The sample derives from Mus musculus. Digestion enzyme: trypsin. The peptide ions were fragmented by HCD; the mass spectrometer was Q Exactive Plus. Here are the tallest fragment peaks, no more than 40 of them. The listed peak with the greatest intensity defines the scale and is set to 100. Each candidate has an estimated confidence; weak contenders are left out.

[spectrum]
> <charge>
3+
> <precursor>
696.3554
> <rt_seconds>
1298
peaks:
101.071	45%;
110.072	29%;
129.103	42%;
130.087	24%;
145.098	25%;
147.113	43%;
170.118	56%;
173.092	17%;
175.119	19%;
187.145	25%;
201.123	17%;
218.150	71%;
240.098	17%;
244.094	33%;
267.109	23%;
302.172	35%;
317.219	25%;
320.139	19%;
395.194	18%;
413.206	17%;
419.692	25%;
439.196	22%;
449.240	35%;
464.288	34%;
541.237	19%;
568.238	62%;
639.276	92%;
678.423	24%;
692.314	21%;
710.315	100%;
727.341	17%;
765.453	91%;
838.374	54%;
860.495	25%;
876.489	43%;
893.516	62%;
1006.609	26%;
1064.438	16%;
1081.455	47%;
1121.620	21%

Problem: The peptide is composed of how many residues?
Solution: Length: 18 residues.

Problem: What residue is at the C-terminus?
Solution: Lysine [K].

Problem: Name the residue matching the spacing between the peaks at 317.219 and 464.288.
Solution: The interval measures 147.069 and matches phenylalanine (F), residue mass 147.068.

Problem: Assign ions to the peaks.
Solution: {"imm(Q)": 101.071, "imm(H)": 110.072, "y1-H2O": 129.103, "y1-NH3": 130.087, "a2": 145.098, "y1": 147.113, "b2": 173.092, "y2-NH3": 201.123, "y2": 218.150, "int. QD": 244.094, "int. EH": 267.109, "int. SK[+86.0368]": 302.172, "y3": 317.219, "b6²⁺": 320.139, "b8²⁺": 419.692, "b4": 439.196, "int. SK[+86.0368]F": 449.240, "y4": 464.288, "b10²⁺": 541.237, "b5": 568.238, "b6": 639.276, "y5": 678.423, "b7": 710.315, "y6": 765.453, "b8": 838.374, "y7-NH3": 876.489, "y7": 893.516, "y8": 1006.609, "b10-NH3": 1064.438, "b10": 1081.455, "y9": 1121.620}

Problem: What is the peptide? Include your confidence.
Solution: TAEHEAAQQDLQSK[+86.0368]FVAK [highly likely, 90%]